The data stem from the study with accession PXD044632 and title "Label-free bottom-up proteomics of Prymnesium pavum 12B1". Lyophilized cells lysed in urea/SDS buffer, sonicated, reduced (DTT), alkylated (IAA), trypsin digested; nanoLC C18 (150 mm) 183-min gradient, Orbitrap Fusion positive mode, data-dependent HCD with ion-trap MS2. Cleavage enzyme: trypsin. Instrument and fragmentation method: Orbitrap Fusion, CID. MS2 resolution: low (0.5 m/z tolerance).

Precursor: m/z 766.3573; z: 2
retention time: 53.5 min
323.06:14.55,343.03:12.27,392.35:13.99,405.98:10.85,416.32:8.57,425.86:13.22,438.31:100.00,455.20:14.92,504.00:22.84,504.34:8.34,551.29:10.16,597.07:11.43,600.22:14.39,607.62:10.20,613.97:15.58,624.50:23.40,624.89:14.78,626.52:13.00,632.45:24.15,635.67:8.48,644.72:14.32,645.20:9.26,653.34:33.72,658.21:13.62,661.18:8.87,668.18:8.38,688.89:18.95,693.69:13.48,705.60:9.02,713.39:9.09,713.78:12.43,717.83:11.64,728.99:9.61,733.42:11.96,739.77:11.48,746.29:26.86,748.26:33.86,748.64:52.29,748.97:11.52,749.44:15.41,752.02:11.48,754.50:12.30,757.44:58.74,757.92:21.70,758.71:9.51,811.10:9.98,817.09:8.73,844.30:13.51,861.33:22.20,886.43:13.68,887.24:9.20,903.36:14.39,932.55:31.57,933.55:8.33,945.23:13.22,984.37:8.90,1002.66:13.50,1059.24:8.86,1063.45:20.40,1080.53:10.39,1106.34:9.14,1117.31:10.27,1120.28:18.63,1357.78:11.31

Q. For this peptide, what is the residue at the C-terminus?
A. Arginine, R.

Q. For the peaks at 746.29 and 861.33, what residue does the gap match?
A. gap=115.04; residue=aspartate (D); residue mass=115.03

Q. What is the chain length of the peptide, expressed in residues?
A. 15 residues long.

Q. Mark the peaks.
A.
504.34: y4
632.45: y6 +GA
746.29: y7 +N
861.33: y8 +D
932.55: y9 +A
1063.45: y10 +M
1120.28: y11 +G
624.89: y12²⁺ +Q
600.22: b6
844.30: y8-NH3
653.34: y13²⁺ or b7-H2O
757.44: precursor-H2O²⁺
933.55: y9+i

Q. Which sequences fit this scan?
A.
#1 LLGQGMADNGAAEER, secure, 99%

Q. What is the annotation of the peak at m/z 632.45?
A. Peak at m/z 632.45, assigned y6: the last 6 residues (GAAEER), charge 1+.

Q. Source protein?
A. PWI domain-containing protein (AB1Y20_021220, A0AB34JJI1), residues 271 to 285.

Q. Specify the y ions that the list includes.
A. y4, y6, y7, y8, y9, y10, y11 and y12.

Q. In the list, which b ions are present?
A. b6.